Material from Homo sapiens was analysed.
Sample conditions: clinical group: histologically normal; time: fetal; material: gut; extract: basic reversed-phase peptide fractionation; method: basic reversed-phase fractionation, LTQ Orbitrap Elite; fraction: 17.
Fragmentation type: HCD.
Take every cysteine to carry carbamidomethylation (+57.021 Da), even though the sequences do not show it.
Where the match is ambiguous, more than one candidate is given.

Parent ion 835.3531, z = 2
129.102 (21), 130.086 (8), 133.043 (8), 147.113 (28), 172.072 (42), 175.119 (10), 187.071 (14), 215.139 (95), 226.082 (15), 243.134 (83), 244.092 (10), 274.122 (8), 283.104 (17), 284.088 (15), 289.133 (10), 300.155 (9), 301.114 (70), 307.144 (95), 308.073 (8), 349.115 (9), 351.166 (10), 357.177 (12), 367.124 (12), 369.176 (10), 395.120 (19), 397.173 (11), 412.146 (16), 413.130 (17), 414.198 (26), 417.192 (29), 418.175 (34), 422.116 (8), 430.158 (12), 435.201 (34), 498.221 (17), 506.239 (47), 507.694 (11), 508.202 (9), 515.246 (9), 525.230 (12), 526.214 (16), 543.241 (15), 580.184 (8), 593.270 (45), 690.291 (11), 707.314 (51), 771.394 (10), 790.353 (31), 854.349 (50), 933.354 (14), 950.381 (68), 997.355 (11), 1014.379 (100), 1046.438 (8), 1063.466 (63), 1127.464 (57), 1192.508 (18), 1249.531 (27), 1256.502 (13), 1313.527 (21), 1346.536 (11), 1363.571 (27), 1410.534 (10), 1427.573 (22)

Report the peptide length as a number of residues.
Length: 14 residues.

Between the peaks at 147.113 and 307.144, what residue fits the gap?
Delta = 160.031; match: cysteine (C) with carbamidomethylation (residue mass 160.031).

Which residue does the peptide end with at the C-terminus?
K, that is, lysine.

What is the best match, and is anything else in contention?
LENGELCM(+15.99)NSAQCK - 99%

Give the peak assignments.
129.10 -> y1-H2O, 130.09 -> y1-NH3, 133.04 -> imm C(cam), 147.11 -> y1, 172.07 -> internal NG, 187.07 -> internal GE, 215.14 -> a2, 226.08 -> internal EN-H2O, 243.13 -> b2, 244.09 -> internal EN, 274.12 -> internal LC, 283.10 -> internal ENG-H2O, 289.13 -> y2-H2O, 300.16 -> internal GEL, 301.11 -> internal ENG, 307.14 -> y2, 308.07 -> internal CM(+15.99), 349.12 -> internal M(+15.99)NS, 357.18 -> b3, 397.17 -> b4-NH3, 414.20 -> b4, 417.19 -> y3-H2O, 418.18 -> y3-NH3, 422.12 -> internal CM(+15.99)N, 430.16 -> internal ENGE, 435.20 -> y3, 506.24 -> y4, 507.69 -> y8 2+, 515.25 -> a5, 525.23 -> b5-H2O, 526.21 -> b5-NH3, 543.24 -> b5, 593.27 -> y5, 690.29 -> y6-NH3, 707.31 -> y6, 790.35 -> y7-CH4SO, 854.35 -> y7, 950.38 -> y8-CH4SO, 997.36 -> y8-NH3, 1014.38 -> y8, 1063.47 -> y9-CH4SO, 1127.46 -> y9, 1192.51 -> y10-CH4SO, 1249.53 -> y11-CH4SO, 1256.50 -> y10, 1313.53 -> y11, 1346.54 -> b12-NH3, 1363.57 -> b12, 1410.53 -> y12-NH3, 1427.57 -> y12

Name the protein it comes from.
Colipase (CLPS, P04118), residues 28 to 41.

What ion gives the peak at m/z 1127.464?
The peak at m/z 1127.464 is y9: the last 9 residues (LCMNSAQCK), charge 1+.

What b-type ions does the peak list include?
b2, b3, b4, b5 and b12.